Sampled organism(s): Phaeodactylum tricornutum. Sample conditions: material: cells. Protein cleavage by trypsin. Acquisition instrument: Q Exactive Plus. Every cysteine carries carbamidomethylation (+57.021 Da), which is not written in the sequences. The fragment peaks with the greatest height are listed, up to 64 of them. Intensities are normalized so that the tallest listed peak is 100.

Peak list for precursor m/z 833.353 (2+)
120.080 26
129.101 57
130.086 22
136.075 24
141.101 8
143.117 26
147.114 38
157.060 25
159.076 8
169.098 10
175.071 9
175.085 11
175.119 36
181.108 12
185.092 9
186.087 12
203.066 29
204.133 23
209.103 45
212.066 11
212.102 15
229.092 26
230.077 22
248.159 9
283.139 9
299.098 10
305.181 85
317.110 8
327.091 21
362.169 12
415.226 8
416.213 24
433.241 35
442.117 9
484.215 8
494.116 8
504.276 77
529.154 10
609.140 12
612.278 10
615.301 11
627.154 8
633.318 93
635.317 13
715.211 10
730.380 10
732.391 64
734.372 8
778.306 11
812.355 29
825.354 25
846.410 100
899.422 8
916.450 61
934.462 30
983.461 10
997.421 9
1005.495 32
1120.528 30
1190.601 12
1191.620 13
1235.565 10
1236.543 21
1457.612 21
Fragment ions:
| m/z | ion |
|---|---|
| 147.11 | y1 |
| 248.16 | y2 |
| 305.18 | y3 |
| 433.24 | y4 |
| 504.28 | y5 |
| 633.32 | y6 |
| 732.39 | y7 |
| 934.46 | y8 |
| 1005.50 | y9 |
| 1120.53 | y10 |
| 1235.57 | y11 |
| 203.07 | b2 |
| 317.11 | b3 |
| 129.10 | y1-H2O |
| 130.09 | y1-NH3 |
| 415.23 | y4-H2O |
| 416.21 | y4-NH3 |
| 615.30 | y6-H2O |
| 916.45 | y8-H2O |
| 299.10 | b3-H2O |
| 529.15 | b5-NH3 |
| 715.21 | b7-NH3 |
| 175.07 | a2 |
| 159.08 | internal GT |
| 186.09 | internal QG |
| 229.09 | internal NN |
| 230.08 | internal DN |
Peptide call: SDNNDDAW(ox)VEAQGTK 90%
PTMs: oxidation on W8; Calculated mass: 1664.6914 Da; Bonds covered: 13 of 14; Protein: Heat shock protein 70 (PTTT1_LOCUS3339, A0A8J9X113); Observed mass: 1664.691 Da; Order not fixed by the main ion series: S1-D2